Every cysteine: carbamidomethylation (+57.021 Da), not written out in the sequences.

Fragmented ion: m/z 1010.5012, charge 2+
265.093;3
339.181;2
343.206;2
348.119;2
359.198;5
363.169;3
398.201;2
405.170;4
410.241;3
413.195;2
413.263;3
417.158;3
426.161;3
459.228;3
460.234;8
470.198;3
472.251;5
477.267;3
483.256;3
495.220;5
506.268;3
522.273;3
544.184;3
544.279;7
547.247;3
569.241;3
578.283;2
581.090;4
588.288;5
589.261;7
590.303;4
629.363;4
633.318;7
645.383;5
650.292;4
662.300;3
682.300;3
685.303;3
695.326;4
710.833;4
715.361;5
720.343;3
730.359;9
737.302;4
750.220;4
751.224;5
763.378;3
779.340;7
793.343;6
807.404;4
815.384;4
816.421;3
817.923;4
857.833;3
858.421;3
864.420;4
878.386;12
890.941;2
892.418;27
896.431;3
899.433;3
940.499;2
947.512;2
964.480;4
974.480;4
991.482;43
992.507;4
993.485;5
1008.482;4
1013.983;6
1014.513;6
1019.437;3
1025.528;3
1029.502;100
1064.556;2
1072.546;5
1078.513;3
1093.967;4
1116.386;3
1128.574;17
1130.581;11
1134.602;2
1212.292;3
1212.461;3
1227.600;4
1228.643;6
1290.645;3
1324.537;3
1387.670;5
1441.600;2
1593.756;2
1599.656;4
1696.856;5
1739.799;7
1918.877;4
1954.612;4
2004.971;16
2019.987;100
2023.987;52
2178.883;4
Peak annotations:
ion	m/z
y3	359.198
y5	544.279
b5	633.318
y6	730.359
b6	793.343
a7	864.420
b7	892.418
y15++	896.431
b8	991.482
y9	1029.502
y10	1128.574
b11	1290.645
y12	1387.670
parent	2019.987
Peptide call: IDLYQCVVPTTWNASPR
Probability correct: 0.99
Calculated mass: 2018.9884 Da; Share of listed intensity explained: 46%; Source protein: Hydrogenase-1 large chain (hyaB, P0ACD8); Protein positions: 523-539; Species: Escherichia coli; Observed mass: 2018.988 Da; Stretches of unproven order: I1-D2, L3-Q5, P9-T11, N13-A14, S15-R17

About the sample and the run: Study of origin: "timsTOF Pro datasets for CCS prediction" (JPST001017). Organism: Escherichia coli. Conditions of this sample: run type: fraction series; extract: tryptic digest, SCX StageTip fractionation; fraction: SCX fraction 1. Digestion: trypsin. Acquisition was done on timsTOF Pro.